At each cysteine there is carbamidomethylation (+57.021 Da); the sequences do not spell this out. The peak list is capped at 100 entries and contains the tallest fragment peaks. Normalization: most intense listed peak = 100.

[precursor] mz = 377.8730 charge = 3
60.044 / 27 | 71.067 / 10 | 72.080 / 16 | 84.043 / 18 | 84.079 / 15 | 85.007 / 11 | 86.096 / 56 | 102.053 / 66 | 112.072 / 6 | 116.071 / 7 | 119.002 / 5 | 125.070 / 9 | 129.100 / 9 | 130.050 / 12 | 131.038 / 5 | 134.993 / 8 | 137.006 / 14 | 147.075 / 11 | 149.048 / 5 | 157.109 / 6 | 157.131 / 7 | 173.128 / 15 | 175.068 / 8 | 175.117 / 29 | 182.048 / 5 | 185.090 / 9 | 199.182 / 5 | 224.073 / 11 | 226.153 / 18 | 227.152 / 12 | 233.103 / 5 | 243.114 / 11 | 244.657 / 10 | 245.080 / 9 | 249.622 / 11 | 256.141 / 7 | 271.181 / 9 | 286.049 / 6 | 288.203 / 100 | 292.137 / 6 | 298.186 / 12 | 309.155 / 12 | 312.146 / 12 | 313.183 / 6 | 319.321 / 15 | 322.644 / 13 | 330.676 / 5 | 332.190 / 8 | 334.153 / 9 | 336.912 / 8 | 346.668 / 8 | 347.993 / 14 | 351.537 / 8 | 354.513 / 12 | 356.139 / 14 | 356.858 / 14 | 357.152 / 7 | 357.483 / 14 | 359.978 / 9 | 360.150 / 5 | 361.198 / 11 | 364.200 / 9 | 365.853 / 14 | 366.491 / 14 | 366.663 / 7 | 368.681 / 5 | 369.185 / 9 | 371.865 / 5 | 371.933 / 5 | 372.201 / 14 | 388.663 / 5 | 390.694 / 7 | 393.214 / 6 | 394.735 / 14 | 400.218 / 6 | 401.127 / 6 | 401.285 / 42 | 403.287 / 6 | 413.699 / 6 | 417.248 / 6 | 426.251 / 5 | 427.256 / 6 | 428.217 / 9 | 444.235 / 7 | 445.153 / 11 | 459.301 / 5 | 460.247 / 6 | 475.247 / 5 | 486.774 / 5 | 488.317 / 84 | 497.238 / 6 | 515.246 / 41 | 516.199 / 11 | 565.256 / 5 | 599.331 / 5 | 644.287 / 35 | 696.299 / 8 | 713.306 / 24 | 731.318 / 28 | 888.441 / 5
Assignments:
288.203 → y2
488.317 → y4
86.096 → imm L/I
401.285 → y3
515.246 → b5
644.287 → b6
175.117 → y1
731.318 → b7
60.044 → imm S
713.306 → b7-18
226.153 → b2
84.043 → imm E-18
372.201 → precursor-17^3
322.644 → b6^2
271.181 → y2-17
185.090 → int PS
357.152 → b7-18^2
313.183 → b3
157.109 → y1-18
413.699 → b8-18^2
400.218 → b4
497.238 → b5-18
371.865 → precursor-18^3
888.441 → y8-18
Likeliest peptide: KPSSDESLLR
Conf.: 99%
Mods: none
Share of listed intensity explained: 45%
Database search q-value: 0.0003
Residues the ladder does not order: K1-P2

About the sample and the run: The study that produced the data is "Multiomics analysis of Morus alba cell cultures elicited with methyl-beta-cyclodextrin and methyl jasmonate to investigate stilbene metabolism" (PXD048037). Species sampled: Morus alba. Cleavage enzyme: trypsin. Instrument used: 6550 iFunnel Q-TOF LC/MS. Fragmentation used: CID.